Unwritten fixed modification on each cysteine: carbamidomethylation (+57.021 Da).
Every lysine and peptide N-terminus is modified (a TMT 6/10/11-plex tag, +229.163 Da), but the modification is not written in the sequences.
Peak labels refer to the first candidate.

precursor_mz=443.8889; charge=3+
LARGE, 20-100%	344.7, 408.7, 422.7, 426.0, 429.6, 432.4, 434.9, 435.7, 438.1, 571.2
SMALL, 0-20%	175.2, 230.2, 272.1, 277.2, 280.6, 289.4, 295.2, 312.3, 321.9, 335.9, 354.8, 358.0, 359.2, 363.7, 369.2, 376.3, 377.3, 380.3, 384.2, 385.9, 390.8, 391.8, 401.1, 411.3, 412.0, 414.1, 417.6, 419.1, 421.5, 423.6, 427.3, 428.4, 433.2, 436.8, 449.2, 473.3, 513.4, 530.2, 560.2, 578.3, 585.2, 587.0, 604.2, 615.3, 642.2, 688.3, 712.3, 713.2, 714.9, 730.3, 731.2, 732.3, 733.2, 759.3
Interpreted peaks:
- y1 +R, 175.2
- y4 +QMH, 571.2
- y5 +A, 642.2
- b3 +SDQ, 560.2
- b4 +Q, 688.3
- b4^2, 344.7
- b5 +A, 759.3
- b5^2, 380.3
- b8^2 +QMH, 578.3
- p-18^3, 438.1
Putative IDs:
#1 SDQQAQMHR	98%
PTMs: only the fixed ones; Elemental formula: C50[13C]4H89N18[15N]O18S; Mass error: -0.7 ppm; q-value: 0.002; Protein: Trinucleotide repeat-containing gene 6A protein (Tnrc6a, Q3UHK8); Location: 1018-1026; Precursor neutral mass: 1328.645 Da; Order not shown by the fragments: S1-Q3, Q6-H8

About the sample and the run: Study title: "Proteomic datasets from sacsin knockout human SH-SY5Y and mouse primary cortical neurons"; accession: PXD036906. The sample is from Mus musculus. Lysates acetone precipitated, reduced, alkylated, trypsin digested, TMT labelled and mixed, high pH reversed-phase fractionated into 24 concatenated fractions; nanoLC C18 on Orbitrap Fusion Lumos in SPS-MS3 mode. Enzyme used for proteolysis: trypsin. These are CID spectra. Fragments were measured at unit resolution, so match them within 0.5 m/z.